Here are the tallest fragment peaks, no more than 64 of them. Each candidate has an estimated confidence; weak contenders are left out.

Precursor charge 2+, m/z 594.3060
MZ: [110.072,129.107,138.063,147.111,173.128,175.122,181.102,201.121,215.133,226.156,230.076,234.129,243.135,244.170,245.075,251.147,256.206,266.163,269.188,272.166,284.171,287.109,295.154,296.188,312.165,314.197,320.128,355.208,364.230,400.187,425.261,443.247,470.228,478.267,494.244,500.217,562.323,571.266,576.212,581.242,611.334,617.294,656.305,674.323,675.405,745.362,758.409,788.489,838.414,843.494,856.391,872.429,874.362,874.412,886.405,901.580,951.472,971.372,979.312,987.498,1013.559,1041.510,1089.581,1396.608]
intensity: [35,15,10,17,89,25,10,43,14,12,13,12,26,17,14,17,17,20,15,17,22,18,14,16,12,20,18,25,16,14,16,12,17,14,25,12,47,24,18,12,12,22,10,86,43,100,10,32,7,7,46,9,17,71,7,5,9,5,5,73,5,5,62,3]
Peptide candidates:
#1 SLLEAGFDAHK (0.99)
Modified residues: none
Calculated mass: 1186.5982 Da
Error: -0.7 ppm
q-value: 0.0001
Order taken from the database: S1-L2
Marked peaks:
mz,ion
147.111,y1
284.171,y2
355.208,y3
470.228,y4
617.294,y5
674.323,y6
745.362,y7
874.412,y8
987.498,y9
494.244,y9(2+)
201.121,b2
443.247,b4
1041.510,b10
656.305,y6-H2O
856.391,y8-H2O
173.128,a2
243.135,int LE
110.072,immonium H

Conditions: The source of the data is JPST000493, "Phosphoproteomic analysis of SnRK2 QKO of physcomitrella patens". Digestion enzyme: trypsin. These spectra were measured on TripleTOF 5600.